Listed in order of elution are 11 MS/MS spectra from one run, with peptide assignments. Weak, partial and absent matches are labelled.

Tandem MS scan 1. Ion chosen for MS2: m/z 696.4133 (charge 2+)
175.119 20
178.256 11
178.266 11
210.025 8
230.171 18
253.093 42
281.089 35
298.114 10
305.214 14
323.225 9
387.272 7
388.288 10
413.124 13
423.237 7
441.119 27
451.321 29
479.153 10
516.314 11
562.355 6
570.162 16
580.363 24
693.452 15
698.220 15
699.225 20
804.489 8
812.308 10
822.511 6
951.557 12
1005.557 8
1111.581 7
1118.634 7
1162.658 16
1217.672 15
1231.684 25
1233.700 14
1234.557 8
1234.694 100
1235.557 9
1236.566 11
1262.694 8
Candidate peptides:
1) K(tmtpro)QSVEEIVR 65%
2) (tmtpro)-KQSVEEIVR 5%
3) anything else 30%
Neutral mass: 1390.812 Da
Fragment ions (best match):
mz,ion
175.119,y1
305.214,cleaved tag
387.272,y3
516.314,y4
1005.557,b6
1118.634,b7

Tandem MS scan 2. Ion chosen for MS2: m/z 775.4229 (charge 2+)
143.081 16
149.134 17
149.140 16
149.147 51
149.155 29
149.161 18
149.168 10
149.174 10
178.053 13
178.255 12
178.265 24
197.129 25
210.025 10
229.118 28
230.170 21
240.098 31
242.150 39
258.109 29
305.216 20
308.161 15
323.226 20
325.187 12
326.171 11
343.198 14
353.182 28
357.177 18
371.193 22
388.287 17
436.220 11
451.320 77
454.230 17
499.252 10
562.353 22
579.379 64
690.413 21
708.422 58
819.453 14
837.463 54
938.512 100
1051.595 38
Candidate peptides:
1) AAVEQLTEEQK(tmtpro) 99%
Modifications: a TMTpro tag on K11; Bond coverage: 9 of 10; Neutral mass: 1548.831 Da; Residues whose order the peaks leave open: none
Fragment ions:
mz,ion
143.081,b2
229.118,internal VE
240.098,internal EQ-H2O
242.150,b3
258.109,internal EQ
305.216,cleaved tag
343.198,a4
353.182,b4-H2O
357.177,internal VEQ
371.193,b4
451.320,y1
499.252,b5
562.353,y2-NH3
579.379,y2
690.413,y3-H2O
708.422,y3
819.453,y4-H2O
837.463,y4
938.512,y5
1051.595,y6

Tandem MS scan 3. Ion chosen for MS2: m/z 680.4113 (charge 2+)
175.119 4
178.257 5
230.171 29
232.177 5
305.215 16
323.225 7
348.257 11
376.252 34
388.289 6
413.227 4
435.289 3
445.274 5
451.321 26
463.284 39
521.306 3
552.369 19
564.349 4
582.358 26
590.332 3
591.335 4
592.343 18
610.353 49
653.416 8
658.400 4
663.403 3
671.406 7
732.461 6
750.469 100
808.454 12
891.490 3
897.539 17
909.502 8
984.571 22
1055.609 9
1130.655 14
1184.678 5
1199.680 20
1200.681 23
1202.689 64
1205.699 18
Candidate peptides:
1) (tmtpro)-ASFPTTK(tmtpro) 99%
Modifications: a TMTpro tag on the N-terminus and a TMTpro tag on K7; Bond coverage: 6 of 6; Neutral mass: 1358.808 Da; Cleavage: one end was not made by the enzyme; Residues whose order the peaks leave open: none
Fragment ions:
mz,ion
305.215,cleaved tag
348.257,a1
376.252,b1
435.289,a2
445.274,b2-H2O
451.321,y1
463.284,b2
552.369,y2
582.358,a3
592.343,b3-H2O
610.353,b3
653.416,y3
671.406,p-H2O(2+)
732.461,y4-H2O
750.469,y4
808.454,b5
891.490,b6-H2O
897.539,y5
909.502,b6
984.571,y6

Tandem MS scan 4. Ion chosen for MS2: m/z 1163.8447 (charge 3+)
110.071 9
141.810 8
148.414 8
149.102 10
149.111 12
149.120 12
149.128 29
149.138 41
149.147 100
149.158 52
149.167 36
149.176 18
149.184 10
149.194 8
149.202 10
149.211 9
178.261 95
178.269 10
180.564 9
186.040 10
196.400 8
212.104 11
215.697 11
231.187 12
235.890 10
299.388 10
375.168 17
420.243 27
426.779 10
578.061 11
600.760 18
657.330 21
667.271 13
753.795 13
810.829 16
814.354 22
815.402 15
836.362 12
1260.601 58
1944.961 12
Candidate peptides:
1) (tmtpro)-DGPMC(cam)M(ox)HDNQGGAPNYYPNSFSAPEQQR selected as M+1 30%
2) (tmtpro)-DGPM(ox)C(cam)MHDNQGGAPNYYPNSFSAPEQQR selected as M+1 25%
3) anything else 45%
Neutral mass: 3488.512 Da (M+1 peak)
Fragment ions (best match):
mz,ion
110.071,Imm-H
420.243,b1
657.330,y5
753.795,b10(2+)
810.829,b12(2+)
815.402,y7
1260.601,y11

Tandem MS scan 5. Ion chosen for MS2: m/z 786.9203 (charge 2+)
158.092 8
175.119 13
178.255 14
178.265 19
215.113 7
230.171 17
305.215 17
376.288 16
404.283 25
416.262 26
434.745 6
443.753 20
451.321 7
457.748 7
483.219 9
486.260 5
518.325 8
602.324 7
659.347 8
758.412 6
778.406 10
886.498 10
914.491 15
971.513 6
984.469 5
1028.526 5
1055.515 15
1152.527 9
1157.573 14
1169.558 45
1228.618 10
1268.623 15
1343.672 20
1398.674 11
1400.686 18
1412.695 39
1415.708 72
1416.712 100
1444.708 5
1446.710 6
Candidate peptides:
1) (tmtpro)-VNAD(-h2o)EVGGEALGR 50%
2) (tmtpro)-VNADE(-h2o)VGGEALGR 40%
Neutral mass: 1571.826 Da
Fragment ions (best match):
mz,ion
158.092,y1-NH3
175.119,y1
215.113,y2-NH3
305.215,cleaved tag
376.288,a1
404.283,b1
416.262,y4
518.325,b2
602.324,y6
659.347,y7
758.412,y8
778.406,p-NH3(2+)
886.498,a6
914.491,b6
971.513,b7
984.469,y10
1028.526,b8
1055.515,y11
1152.527,y12-NH3
1157.573,b9
1169.558,y12
1228.618,b10

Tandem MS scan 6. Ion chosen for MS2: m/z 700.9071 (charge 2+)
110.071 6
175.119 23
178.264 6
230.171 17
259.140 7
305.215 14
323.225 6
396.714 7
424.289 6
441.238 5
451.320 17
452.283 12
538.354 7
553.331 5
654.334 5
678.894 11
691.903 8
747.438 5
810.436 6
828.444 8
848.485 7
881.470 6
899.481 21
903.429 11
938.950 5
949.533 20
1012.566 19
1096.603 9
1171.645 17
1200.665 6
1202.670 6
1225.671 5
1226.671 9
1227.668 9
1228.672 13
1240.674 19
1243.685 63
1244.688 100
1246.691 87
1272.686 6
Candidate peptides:
1) (tmtpro)-FTTSSALLTR 99%
Modifications: a TMTpro tag on the N-terminus; Bond coverage: 7 of 9; Neutral mass: 1399.800 Da; Cleavage: one end was not made by the enzyme; Residues whose order the peaks leave open: L8-T9
Fragment ions:
mz,ion
175.119,y1
259.140,y2-NH3
305.215,cleaved tag
424.289,a1
452.283,b1
553.331,b2
691.903,p-H2O(2+)
747.438,y7
810.436,b5-H2O
828.444,b5
848.485,y8
881.470,b6-H2O
899.481,b6
949.533,y9
1012.566,b7

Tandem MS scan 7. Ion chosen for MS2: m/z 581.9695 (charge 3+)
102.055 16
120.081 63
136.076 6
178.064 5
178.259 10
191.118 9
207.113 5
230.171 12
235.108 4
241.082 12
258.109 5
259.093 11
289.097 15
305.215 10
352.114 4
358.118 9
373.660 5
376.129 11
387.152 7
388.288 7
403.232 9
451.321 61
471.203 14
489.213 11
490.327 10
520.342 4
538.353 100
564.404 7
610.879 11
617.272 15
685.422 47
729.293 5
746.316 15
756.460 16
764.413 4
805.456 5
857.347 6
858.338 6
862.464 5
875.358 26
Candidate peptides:
1) C(cam)QSLQEELAFSK(tmtpro) 99%
Modifications: carbamidomethylation on C1 and a TMTpro tag on K12; Bond coverage: 10 of 11; Neutral mass: 1742.887 Da; Residues whose order the peaks leave open: C1-Q2
Fragment ions:
mz,ion
102.055,Imm-E
120.081,Imm-F
207.113,internal FS-CO
235.108,internal FS
241.082,internal EE-H2O
258.109,internal QE
259.093,internal EE
289.097,b2
305.215,cleaved tag
358.118,b3-H2O
376.129,b3
387.152,internal QEE
451.321,y1
471.203,b4-H2O
489.213,b4
520.342,y2-H2O
538.353,y2
617.272,b5
685.422,y3
729.293,b6-NH3
746.316,b6
756.460,y4
857.347,b7-H2O
858.338,b7-NH3
875.358,b7

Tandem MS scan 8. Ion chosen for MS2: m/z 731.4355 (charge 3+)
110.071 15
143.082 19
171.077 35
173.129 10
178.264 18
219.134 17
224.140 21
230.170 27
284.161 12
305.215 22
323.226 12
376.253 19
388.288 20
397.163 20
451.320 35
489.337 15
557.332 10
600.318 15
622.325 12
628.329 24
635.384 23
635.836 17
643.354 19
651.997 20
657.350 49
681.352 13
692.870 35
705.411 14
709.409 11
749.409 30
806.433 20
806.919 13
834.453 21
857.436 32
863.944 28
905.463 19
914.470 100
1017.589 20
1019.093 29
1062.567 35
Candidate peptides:
1) (tmtpro)-NFDK(tmtpro)ILAEW(ox)K(tmtpro) 35%
2) anything else 65%
Neutral mass: 2191.285 Da
Fragment ions:
mz,ion
305.215,cleaved tag
451.320,y1
557.332,b4(2+)
635.384,y2-H2O
681.352,b3

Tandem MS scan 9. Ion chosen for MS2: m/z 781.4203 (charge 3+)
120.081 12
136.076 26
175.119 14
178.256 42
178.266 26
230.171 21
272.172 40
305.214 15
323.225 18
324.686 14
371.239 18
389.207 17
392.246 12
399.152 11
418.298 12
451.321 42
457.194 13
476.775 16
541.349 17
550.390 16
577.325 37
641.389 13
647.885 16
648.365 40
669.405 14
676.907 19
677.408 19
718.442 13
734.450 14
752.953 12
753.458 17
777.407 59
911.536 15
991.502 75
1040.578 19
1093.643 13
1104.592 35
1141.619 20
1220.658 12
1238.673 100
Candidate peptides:
1) (tmtpro)-SNAAEVDLPTEELQGLVPR 99%
Modifications: a TMTpro tag on the N-terminus; Bond coverage: 14 of 18; Neutral mass: 2341.239 Da; Cleavage: one end was not made by the enzyme; Residues whose order the peaks leave open: N2-A3, V6-D7, E12-L13, G15-L16
Fragment ions:
mz,ion
175.119,y1
272.172,y2
305.214,cleaved tag
371.239,y3
392.246,b1
457.194,internal PTEE
541.349,y5
577.325,b3
648.365,b4
669.405,y6
777.407,b5
911.536,y8
991.502,b7
1040.578,y9
1104.592,b8
1141.619,y10
1220.658,y11-H2O
1238.673,y11

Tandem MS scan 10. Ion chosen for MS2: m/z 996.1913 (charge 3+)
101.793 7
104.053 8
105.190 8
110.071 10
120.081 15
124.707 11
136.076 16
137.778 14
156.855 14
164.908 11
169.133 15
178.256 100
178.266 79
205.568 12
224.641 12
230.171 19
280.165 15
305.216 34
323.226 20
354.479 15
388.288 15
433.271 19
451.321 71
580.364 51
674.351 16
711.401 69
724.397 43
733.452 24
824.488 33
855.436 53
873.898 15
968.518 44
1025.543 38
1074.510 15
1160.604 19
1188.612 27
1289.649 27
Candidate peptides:
1) (tmtpro)-QSGFMIGYTPVTSMTQQIMEK(tmtpro) selected as M+1 98%
Modifications: a TMTpro tag on the N-terminus and a TMTpro tag on K21; Bond coverage: 11 of 20; Neutral mass: 2985.552 Da (M+1 peak); Residues whose order the peaks leave open: S2-F4, P10-Q17
Fragment ions:
mz,ion
104.053,Imm-M
120.081,Imm-F
136.076,Imm-Y
305.216,cleaved tag
433.271,b1
451.321,y1
580.364,y2
711.401,y3
724.397,b4
824.488,y4
855.436,b5
968.518,b6
1025.543,b7
1160.604,a8
1188.612,b8
1289.649,b9

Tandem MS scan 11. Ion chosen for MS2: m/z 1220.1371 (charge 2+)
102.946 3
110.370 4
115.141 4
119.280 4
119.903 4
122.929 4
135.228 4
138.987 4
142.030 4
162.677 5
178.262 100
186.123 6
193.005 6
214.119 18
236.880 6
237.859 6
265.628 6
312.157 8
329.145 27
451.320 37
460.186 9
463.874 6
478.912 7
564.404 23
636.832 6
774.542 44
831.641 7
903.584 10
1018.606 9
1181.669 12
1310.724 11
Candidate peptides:
1) NVDMLSELVQEYDEPILK(tmtpro) 99%
Modifications: a TMTpro tag on K18; Bond coverage: 10 of 17; Neutral mass: 2438.260 Da; Residues whose order the peaks leave open: N1-V2, L5-Q10, P15-I16
Fragment ions:
mz,ion
186.123,a2
214.119,b2
329.145,b3
451.320,y1
460.186,b4
564.404,y2
774.542,y4
903.584,y5
1018.606,y6
1181.669,y7
1310.724,y8

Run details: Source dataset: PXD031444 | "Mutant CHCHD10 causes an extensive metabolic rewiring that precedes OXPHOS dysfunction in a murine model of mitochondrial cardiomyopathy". The sample was taken from Mus musculus. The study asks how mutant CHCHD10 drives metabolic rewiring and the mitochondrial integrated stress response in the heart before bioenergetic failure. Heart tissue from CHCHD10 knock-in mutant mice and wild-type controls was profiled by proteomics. Conditions of this sample: material: heart. Proteolysis was carried out with trypsin. Spectra were acquired by HCD fragmentation; the instrument was Orbitrap Fusion Lumos.